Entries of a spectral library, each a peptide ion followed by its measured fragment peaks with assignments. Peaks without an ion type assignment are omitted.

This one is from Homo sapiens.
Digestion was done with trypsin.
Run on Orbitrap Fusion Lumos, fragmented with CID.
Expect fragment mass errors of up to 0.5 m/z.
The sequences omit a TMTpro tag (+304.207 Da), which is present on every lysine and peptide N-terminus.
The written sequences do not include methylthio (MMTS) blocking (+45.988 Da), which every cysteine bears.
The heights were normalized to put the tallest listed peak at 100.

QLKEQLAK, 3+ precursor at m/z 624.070
451.29 59 y1
489.84 35 b3(2+)
522.36 77 y2
523.26 13 y2+i
546.33 17 b2
554.47 78 b4(2+)
609.43 100 b5-H2O(2+)
635.42 34 y3
662.90 18 y6(2+)
675.09 92 b6(2+)
710.45 45 b7(2+) or y7-H2O(2+)
719.57 37 y7(2+)
763.48 25 y4
892.44 14 y5
How sure: high, 98%

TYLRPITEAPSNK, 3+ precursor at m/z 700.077
451.30 56 y1
565.33 15 y2
639.89 100 b8(2+)
652.43 23 y3
675.48 55 b9(2+)
749.49 46 y4
750.43 20 y4+i
820.37 56 y5
847.19 15 y12(2+)
949.65 14 y6
1278.69 15 b8
1349.73 44 b9
1350.69 15 b9+i
How sure: high, 99%

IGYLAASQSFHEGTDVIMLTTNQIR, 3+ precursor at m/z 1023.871
418.29 12 b1
631.32 13 y5
638.34 16 b3
726.47 12 y19(3+)
732.37 34 y6
733.30 15 y6+i
740.75 37 b11(2+)
751.52 15 b4
805.16 72 b12(2+)
822.50 17 b5
833.63 21 b13(2+)
845.48 23 y7
846.54 15 y7+i
864.66 24 y15(2+)
875.13 14 b14-H2O(2+)
893.56 23 b6
941.70 100 b15(2+)
976.55 60 y8
977.53 30 y8+i
981.67 15 y17(2+)
991.18 70 b16(2+)
1047.84 60 b17(2+)
1089.62 43 y9
1090.65 31 y9+i
1108.69 11 b8
1113.31 40 b18(2+)
1169.83 34 b19(2+)
1170.55 14 y10-H2O
1188.63 35 y10
1189.60 27 y10+i
1195.64 11 b9
1303.69 17 y11
1304.65 13 y11+i
1324.71 23 b10-H2O
1326.94 21 y24(2+)
1342.69 14 b10
1448.49 14 b24(2+)
1461.73 49 y13
1462.74 45 y13+i
1590.76 27 y14
1591.78 27 y14+i
1727.81 11 y15
How sure: high, 99%

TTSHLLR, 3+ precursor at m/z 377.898
110.11 4 immonium H
175.16 6 y1
269.69 81 y4(2+)
288.26 33 y2
313.32 16 y5(2+)
357.22 31 b4-H2O(2+)
366.04 64 b4(2+)
371.92 100 p-H2O(3+)
401.25 86 y3
402.32 10 y3+i
406.25 4 b1
422.89 18 b5(2+)
479.31 10 a2 or b6(2+)
489.29 20 b2-H2O
507.26 16 b2
538.27 22 y4
576.34 11 b3-H2O
594.35 43 b3
595.33 10 b3+i
607.36 4 y5-H2O
625.33 8 y5
731.36 4 b4
How sure: high, 99%

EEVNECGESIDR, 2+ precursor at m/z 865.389
434.23 34 b1
490.23 43 y4
563.35 29 b2
662.40 32 b3
676.29 14 y6
776.40 18 b4
825.38 97 y7
826.37 15 y7+i
856.28 67 p-H2O(2+)
905.43 44 b5
906.53 22 b5+i
954.48 18 y8
1068.32 32 y9
1167.47 47 y10
1240.49 55 b8
1296.52 50 y11
1555.57 100 b11
1556.68 15 b11+i
How sure: high, 99%

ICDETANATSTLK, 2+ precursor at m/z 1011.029
418.23 33 b1
451.30 44 y1
564.44 13 y2
665.44 13 y3
682.29 50 b3
752.39 47 y4
811.31 25 b4
853.48 19 y5
894.45 11 b5-H2O
912.39 13 b5
924.47 27 y6
1002.08 100 p-H2O(2+)
1038.55 24 y7
1097.43 16 b7
1109.46 21 y8
1168.46 21 b8
1210.63 26 y9
1269.56 22 b9
1339.61 56 y10
1340.51 19 y10+i
1439.59 19 b11-H2O
1454.69 15 y11
1457.49 13 b11
1552.63 24 b12-H2O
1553.46 11 b12-H2O+i
1570.72 29 b12
1603.81 43 y12
1604.83 21 y12+i
How sure: high, 99%